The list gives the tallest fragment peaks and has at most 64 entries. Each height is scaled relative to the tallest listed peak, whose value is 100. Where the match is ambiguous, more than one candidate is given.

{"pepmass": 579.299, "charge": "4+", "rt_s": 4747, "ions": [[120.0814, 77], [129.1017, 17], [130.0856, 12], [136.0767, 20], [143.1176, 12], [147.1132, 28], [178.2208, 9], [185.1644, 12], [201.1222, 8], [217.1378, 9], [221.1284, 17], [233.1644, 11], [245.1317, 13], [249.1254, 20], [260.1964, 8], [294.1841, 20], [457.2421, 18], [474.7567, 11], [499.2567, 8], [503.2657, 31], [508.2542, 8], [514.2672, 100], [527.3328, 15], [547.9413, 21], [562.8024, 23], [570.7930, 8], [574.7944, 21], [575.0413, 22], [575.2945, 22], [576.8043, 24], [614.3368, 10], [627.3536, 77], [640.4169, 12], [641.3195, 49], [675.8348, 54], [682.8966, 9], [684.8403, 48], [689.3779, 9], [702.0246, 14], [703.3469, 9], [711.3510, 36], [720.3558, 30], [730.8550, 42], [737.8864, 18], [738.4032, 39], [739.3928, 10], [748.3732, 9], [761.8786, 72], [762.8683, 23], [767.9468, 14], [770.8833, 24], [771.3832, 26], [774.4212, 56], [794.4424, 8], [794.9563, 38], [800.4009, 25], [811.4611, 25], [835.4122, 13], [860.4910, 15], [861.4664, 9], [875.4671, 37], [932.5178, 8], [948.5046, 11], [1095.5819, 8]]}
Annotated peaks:
- 147.11: y1 +K
- 294.18: y2 +F
- 457.24: y3 +Y
- 514.27: y4 +G
- 627.35: y5 +L
- 774.42: y6 +F
- 875.47: y7 +T
- 748.37: y19+++
- 948.50: b8
- 474.76: b8++
- 503.27: b9++ +G
- 576.80: b10++ +F
- 641.32: b11++ +E
- 684.84: b12++ +S
- 720.36: b13++ +A
- 770.88: b14++ +T
- 129.10: y1-H2O
- 130.09: y1-NH3
- 249.13: y4-NH3++
- 675.83: b12-H2O++
- 711.35: b13-H2O++
- 761.88: b14-H2O++
- 835.41: b15-H2O++
- 143.12: a2
- 574.79: precursor-H2O++++
- 575.04: precursor-NH3++++
- 120.08: F immonium
- 136.08: Y immonium
- 575.29: precursor-NH3++++ iso1
- 771.38: b14++ iso1
Candidate sequences:
  AVQHREVQGFESATFLGYFK, 99%
PTMs: none; Formula: C107H156N28O30; Calculated monoisotopic mass: 2313.1542 Da; Matched intensity: 66%; Backbone bonds with an ion: 13 of 19; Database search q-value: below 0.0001; From protein: Gelsolin (GSN, Q3SX14); Protein's organism: Bos taurus; Measured neutral mass: 2313.167 Da; Stretches of unproven order: V2-Q8

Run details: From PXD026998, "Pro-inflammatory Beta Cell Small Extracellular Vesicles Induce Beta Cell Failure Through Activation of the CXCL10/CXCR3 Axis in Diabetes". Derived from Mus musculus. Conditions of this sample: strain: MIN6; material: small extracellular vesicles from beta cells; treatment: pro-inflammatory cytokines. Protease: trypsin. Instrument and fragmentation method: Orbitrap Fusion Lumos, HCD.